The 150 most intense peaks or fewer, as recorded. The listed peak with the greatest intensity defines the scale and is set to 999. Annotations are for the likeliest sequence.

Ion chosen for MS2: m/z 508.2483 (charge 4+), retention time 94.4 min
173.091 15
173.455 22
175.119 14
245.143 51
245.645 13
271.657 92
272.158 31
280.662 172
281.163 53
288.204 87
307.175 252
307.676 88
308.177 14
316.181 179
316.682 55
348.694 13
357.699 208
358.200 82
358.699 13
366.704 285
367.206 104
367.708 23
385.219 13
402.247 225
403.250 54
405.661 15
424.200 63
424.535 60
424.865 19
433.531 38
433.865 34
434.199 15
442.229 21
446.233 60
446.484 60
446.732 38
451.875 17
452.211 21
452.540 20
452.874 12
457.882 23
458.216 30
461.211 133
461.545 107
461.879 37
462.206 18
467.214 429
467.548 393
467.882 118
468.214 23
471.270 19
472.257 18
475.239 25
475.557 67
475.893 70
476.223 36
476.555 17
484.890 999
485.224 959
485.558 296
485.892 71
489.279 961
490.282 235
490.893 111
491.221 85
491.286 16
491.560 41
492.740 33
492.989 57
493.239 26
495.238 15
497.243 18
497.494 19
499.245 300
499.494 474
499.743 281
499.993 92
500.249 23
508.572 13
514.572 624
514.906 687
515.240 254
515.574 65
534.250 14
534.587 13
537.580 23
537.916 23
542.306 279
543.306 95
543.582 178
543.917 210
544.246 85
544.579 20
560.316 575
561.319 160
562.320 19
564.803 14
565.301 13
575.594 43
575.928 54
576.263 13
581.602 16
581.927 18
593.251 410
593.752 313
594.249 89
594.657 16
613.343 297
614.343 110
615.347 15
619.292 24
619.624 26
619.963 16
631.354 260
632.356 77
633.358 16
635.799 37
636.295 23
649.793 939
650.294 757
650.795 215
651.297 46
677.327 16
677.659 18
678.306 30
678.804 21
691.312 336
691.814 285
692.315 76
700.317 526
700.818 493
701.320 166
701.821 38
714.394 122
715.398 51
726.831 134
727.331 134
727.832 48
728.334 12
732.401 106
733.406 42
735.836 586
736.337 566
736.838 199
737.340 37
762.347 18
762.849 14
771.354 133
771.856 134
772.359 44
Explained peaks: 173.091 (int. TA), 175.119 (y1), 245.143 (y4^2+), 245.645 (y4^2+ isotope), 271.657 (y5-H2O^2+), 272.158 (y5-H2O^2+ isotope), 280.662 (y5^2+), 281.163 (y5^2+ isotope), 288.204 (y2), 307.175 (y6-H2O^2+), 307.676 (y6-H2O^2+ isotope), 308.177 (y6-H2O^2+ 2nd isotope), 316.181 (y6^2+), 316.682 (y6^2+ isotope), 357.699 (y7-H2O^2+), 358.200 (y7-H2O^2+ isotope), 358.699 (y7-H2O^2+ 2nd isotope), 366.704 (y7^2+), 367.206 (y7^2+ isotope), 367.708 (y7^2+ 2nd isotope), 385.219 (y3-NH3), 402.247 (y3), 403.250 (y3 isotope), 405.661 (b7^2+), 433.531 (b11^3+), 433.865 (b11^3+ isotope), 434.199 (b11^3+ 2nd isotope), 462.206 (b8^2+), 467.214 (b12^3+), 467.548 (b12^3+ isotope), 467.882 (b12^3+ 2nd isotope), 468.214 (b12^3+ 3rd isotope), 471.270 (y4-H2O), 472.257 (y13^3+), 489.279 (y4), 490.282 (y4 isotope), 490.893 (b13^3+), 491.286 (y4 2nd isotope), 514.572 (b14^3+), 514.906 (b14^3+ isotope), 515.240 (b14^3+ 2nd isotope), 515.574 (b14^3+ 3rd isotope), 542.306 (y5-H2O), 543.306 (y5-H2O isotope), 543.582 (b15^3+), 543.917 (b15^3+ isotope), 544.246 (b15^3+ 2nd isotope), 544.579 (b15^3+ 3rd isotope), 560.316 (y5), 561.319 (y5 isotope), 562.320 (y5 2nd isotope), 581.602 (b16^3+), 593.251 (b10^2+), 593.752 (b10^2+ isotope), 594.249 (b10^2+ 2nd isotope), 613.343 (y6-H2O), 614.343 (y6-H2O isotope), 615.347 (y6-H2O 2nd isotope), 619.292 (b17^3+), 619.624 (b17^3+ isotope), 619.963 (b17^3+ 2nd isotope), 631.354 (y6), 632.356 (y6 isotope), 633.358 (y6 2nd isotope), 649.793 (b11^2+), 650.294 (b11^2+ isotope), 650.795 (b11^2+ 2nd isotope), 651.297 (b11^2+ 3rd isotope), 677.327 (precursor^3+), 677.659 (precursor^3+ isotope), 691.312 (b12-H2O^2+), 691.814 (b12-H2O^2+ isotope), 692.315 (b12-H2O^2+ 2nd isotope), 700.317 (b12^2+), 700.818 (b12^2+ isotope), 701.320 (b12^2+ 2nd isotope), 701.821 (b12^2+ 3rd isotope), 714.394 (y7-H2O), 715.398 (y7-H2O isotope), 726.831 (b13-H2O^2+), 727.331 (b13-H2O^2+ isotope), 727.832 (b13-H2O^2+ 2nd isotope), 728.334 (b13-H2O^2+ 3rd isotope), 732.401 (y7), 733.406 (y7 isotope), 735.836 (b13^2+), 736.337 (b13^2+ isotope), 736.838 (b13^2+ 2nd isotope), 737.340 (b13^2+ 3rd isotope), 762.347 (b14-H2O^2+), 762.849 (b14-H2O^2+ isotope), 771.354 (b14^2+), 771.856 (b14^2+ isotope), 772.359 (b14^2+ 2nd isotope)
Assignment: DDDRNGHIDFITAASNLR
Confidence: high, 99%
Molecular formula: C84H132N28O31
Calculated mass: 2028.9613 Da
Precursor mass error: +1.4 ppm
Matched intensity: 75%
From protein: Ubiquitin-like modifier-activating enzyme 6 (Uba6, Q8C7R4)

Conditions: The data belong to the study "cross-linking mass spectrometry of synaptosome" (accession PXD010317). Organism of origin: Mus musculus. Recorded for this sample: run type: fraction series; strain: C57BL/6; material: cerebellum; extract: synaptosome fraction; treatment: DSSO cross-linking; fraction: SCX fraction 17. Proteolysis: trypsin. Which instrument and fragmentation? LTQ Orbitrap Elite and CID.